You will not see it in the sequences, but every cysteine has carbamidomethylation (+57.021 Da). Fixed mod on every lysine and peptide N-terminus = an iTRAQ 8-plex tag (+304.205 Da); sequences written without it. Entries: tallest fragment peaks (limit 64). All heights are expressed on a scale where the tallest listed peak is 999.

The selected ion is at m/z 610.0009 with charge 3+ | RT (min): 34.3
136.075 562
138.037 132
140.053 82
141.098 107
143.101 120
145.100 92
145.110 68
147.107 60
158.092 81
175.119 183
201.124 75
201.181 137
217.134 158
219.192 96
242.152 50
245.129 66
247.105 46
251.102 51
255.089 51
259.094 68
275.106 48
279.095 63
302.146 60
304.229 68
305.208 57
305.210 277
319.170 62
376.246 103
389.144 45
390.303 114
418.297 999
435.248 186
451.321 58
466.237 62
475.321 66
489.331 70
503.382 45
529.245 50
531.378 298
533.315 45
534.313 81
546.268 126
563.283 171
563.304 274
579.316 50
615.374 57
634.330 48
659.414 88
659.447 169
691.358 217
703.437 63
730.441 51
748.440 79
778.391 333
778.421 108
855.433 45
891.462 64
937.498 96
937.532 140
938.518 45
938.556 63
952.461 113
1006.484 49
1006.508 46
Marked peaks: {"y1": 175.119, "y3": 319.170, "y4": 466.237, "y5": 563.304, "y6": 634.330, "y7": 691.358, "y8": 778.391, "y9": 891.462, "y10": 1006.484, "b1": 418.297, "b2": 531.378, "b3": 659.447, "b5": 937.532, "y1-NH3": 158.092, "y2-NH3": 245.129, "y3-NH3": 302.146, "y5-NH3": 546.268, "a1": 390.303, "a2": 503.382, "int IS": 201.124, "int IQ": 242.152, "imm. Y": 136.075, "tag ion": 305.210}
Peptide: LIQYDISGAPFGSR
Chance of being right: 0.99
Also possible: none close
Matched intensity: 57%; Backbone bonds with an ion: 12 of 13; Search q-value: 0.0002; Order not fixed by the main ion series: G12-S13

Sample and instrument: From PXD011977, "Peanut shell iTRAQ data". The sample was taken from Arachis hypogaea. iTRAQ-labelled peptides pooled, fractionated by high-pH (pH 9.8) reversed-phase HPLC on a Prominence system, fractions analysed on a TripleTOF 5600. Experimental condition: run type: fraction series; material: shell; extract: high-pH reversed-phase peptide fraction; itraq channels: mixed treatment conditions. The digestion used trypsin. Instrument = TripleTOF 5600.